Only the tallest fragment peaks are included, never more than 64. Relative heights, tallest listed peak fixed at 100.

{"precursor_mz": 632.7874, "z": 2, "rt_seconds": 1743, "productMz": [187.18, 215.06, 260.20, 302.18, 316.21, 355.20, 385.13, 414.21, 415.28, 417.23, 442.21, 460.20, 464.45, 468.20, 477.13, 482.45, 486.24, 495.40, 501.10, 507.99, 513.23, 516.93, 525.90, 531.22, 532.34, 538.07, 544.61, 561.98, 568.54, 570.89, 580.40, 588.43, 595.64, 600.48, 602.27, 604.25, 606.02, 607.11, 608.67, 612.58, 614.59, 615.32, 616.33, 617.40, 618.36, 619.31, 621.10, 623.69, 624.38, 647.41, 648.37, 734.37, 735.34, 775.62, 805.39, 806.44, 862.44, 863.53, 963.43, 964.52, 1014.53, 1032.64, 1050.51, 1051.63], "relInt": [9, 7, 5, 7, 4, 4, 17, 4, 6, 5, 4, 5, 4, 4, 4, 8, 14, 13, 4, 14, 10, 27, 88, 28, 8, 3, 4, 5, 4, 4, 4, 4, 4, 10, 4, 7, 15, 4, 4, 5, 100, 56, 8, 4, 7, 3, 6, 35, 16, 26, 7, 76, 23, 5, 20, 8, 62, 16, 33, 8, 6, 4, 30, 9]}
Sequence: DVSTGASN[Deamidated]DLER, probability 99%
Modified residues: deamidation on N8 | Chemical formula: C49H81N15O24 | Precursor error: +1.9 ppm | Matched intensity: 62% | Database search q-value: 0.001 | Order not shown by the fragments: D1-V2, L10-R12
Annotation: 525.90 = y10++ | 734.37 = y6 | 862.44 = y8 | 623.69 = precursor-H2O++ | 963.43 = y9 | 1050.51 = y10 | 531.22 = b6 | 516.93 = y10-H2O++ | 647.41 = y5 | 735.34 = y6 13C | 805.39 = y7 | 385.13 = b4-H2O | 863.53 = y8 13C | 513.23 = b6-H2O | 187.18 = a2 | 1051.63 = y10 13C | 482.45 = y9++ | 532.34 = y4 | 964.52 = y9 13C | 806.44 = y7 13C | 215.06 = b2 | 618.36 = b7 | 302.18 = b3 | 648.37 = y5 13C | 417.23 = y3 | 460.20 = b5 | 442.21 = b5-H2O | 619.31 = b7 13C

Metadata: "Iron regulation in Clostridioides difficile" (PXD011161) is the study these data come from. Source organism: Clostridioides difficile 050-P50-2011. Digestion of the proteins employed trypsin. Fragmentation by CID; spectra measured on LTQ Orbitrap Elite. The fragment scans are low resolution (about ±0.5 m/z).